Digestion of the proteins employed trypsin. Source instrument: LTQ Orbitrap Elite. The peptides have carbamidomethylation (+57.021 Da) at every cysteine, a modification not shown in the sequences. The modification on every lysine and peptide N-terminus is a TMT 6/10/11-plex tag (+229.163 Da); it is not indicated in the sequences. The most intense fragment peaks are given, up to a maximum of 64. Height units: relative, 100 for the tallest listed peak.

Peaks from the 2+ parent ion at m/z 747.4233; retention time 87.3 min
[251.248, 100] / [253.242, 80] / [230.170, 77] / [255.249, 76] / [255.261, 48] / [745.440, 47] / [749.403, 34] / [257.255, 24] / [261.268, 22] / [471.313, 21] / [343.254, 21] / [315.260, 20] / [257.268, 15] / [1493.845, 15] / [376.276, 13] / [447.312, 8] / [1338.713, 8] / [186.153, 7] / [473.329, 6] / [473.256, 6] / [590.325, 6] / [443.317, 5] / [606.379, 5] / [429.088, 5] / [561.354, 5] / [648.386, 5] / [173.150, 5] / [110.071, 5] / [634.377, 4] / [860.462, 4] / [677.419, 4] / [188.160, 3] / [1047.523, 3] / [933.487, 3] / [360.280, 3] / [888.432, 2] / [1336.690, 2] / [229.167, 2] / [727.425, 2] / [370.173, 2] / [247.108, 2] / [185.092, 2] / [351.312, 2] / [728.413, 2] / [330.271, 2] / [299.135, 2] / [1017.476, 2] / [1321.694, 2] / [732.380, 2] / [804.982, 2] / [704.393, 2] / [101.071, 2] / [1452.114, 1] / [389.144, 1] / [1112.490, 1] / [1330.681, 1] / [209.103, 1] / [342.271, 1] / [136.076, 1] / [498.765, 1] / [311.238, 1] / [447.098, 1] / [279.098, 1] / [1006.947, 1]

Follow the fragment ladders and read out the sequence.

Precursor: m/z 747.4233; charge: 2+; neutral mass: 1492.832 Da.

y series, reading in from the C-terminus, initial value water plus a proton (19.018):
y1 376.276: +357.258 = K(+229.16)
y2 447.312: +71.036 = A
y3 561.354: +114.042 = N
y4 648.386: +87.032 = S
y5 745.440: +97.054 = P
y6 860.462: +115.022 = D
From the last y ion up to MH+: 633.38 = a gap (residues unknown)

In the b series, reading runs from the N-terminus and begins at a proton (1.007):
b1 343.254: +342.247 = L/I with the terminal +229.16
b2 471.313: +128.059 = Q
b3 634.377: +163.064 = Y
b4 749.403: +115.026 = D
b6 933.487: +184.084 = possibly P + S
b7 1047.523: +114.036 = N
MH+ - H2O - last b ion: 428.31 = possibly A + K(+229.16)

LQYDPSNAK matches; calculated mass 1492.829 Da. These steps cannot tell L from I.

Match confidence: 0.99
Fragment assignments:
  230.170 intact tag
  745.440 y5
  749.403 b4
  471.313 b2
  343.254 b1
  315.260 a1
  1493.845 precursor
  376.276 y1
  447.312 y2
  443.317 a2
  606.379 a3
  561.354 y3
  648.386 y4
  634.377 b3
  860.462 y6
  1047.523 b7
  933.487 b6
  727.425 y5-H2O
  370.173 PSNA internal
  728.413 y5-NH3
  299.135 PSN internal
  732.380 b4-NH3
  101.071 imm(Q)
  136.076 imm(Y)